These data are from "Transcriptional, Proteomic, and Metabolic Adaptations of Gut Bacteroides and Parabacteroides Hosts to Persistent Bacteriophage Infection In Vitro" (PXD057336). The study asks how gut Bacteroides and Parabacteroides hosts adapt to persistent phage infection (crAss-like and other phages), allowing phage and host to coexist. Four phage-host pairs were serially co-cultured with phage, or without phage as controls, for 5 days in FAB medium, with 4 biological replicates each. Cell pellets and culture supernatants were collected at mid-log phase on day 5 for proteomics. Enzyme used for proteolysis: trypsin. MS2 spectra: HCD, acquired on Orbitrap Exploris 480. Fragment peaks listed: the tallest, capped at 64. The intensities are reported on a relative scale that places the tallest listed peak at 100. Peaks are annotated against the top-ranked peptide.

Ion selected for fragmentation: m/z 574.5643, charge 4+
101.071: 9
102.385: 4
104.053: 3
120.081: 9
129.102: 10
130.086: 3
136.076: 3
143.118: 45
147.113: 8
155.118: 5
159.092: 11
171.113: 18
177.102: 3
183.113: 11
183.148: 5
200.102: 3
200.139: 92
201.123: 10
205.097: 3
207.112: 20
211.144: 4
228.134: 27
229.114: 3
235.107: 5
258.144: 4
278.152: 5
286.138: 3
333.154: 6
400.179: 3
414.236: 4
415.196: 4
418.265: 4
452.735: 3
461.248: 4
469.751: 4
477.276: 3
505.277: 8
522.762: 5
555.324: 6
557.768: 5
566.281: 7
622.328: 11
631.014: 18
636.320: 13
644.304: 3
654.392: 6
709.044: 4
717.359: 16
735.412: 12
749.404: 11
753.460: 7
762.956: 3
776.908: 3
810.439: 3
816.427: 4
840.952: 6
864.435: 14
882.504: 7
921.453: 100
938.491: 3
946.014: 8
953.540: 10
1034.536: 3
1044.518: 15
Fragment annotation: 101.071 Q immonium | 120.081 F immonium | 129.102 y1-H2O | 130.086 y1-NH3 | 143.118 a2 | 147.113 y1 | 171.113 b2 | 200.139 y2-H2O | 201.123 y2-NH3 | 258.144 b3 | 286.138 internal-DLG | 414.236 internal-KDLG | 418.265 y4 | 477.276 y9++ | 555.324 y5 | 631.014 y18+++ | 654.392 y6 | 709.044 y20+++ | 753.460 y7 | 776.908 y15++ | 840.952 y16++ | 882.504 y8 | 946.014 y18++ | 953.540 y9
Hits:
1. AVSFPIKDLGDAQAEVVHSLAK - 99%
Precursor error: +0.5 ppm; From protein: Aspartate--ammonia ligase (asnA, A0A6N2VPF4); Taxon: Bacteroides intestinalis; Order not fixed by the main ion series: A1-V2, P5-I6, D8-Q13, S19-A21
Likely also present: NLGDIMNLMK/2 at m/z 574.79, with 228.134 b2 | 278.152 y2 | 400.179 b4 | 505.277 y4 | 636.320 y5 | 644.304 b6 | 749.404 y6 | 864.435 y7 | 921.453 y8 | 1034.536 y9